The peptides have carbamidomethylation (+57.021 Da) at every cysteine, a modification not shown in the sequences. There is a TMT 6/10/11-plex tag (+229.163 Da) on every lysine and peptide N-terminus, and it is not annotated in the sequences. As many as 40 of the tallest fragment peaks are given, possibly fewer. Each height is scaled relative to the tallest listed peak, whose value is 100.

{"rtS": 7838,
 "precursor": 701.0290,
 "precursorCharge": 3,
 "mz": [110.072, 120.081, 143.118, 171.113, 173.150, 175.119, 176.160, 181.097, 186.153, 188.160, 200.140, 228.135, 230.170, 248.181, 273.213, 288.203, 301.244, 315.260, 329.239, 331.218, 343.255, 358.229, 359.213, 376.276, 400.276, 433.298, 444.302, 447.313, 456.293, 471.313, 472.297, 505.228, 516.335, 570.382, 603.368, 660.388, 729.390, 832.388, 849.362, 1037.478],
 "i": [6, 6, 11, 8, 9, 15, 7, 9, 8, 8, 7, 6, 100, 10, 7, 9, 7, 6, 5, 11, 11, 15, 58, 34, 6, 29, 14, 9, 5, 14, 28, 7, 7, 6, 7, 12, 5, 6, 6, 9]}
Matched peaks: {"y1 +K": 376.276, "y2 +G": 433.298, "b2 +CD": 505.228, "b8": 1037.478, "y3-CH4SO": 516.335, "y4-CH4SO": 603.368, "y5-CH4SO": 660.388, "b6-H2O": 849.362, "intact tag": 230.170}
Candidate sequences: {"CDSSTSLGINLGSM[Oxidation]GK": "very likely"}
Modified residues: oxidation on M14
Calculated monoisotopic mass: 2100.0597 Da
Bond coverage: 4 of 15
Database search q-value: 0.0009
Protein match: DNA sliding clamp PCNA (EMIHUDRAFT_456826, R1F7D1)
Position in protein: 62-77
Protein's organism: Emiliania huxleyi
Residues the ladder does not order: C1-D2, S3-G8, I9-M14

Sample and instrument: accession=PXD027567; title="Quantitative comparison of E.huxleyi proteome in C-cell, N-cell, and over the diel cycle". Source organism: Emiliania huxleyi. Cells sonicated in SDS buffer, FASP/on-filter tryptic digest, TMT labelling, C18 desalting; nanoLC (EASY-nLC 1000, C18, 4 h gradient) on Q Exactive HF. Digestion enzyme: trypsin. Spectra were recorded on Q Exactive HF using HCD fragmentation.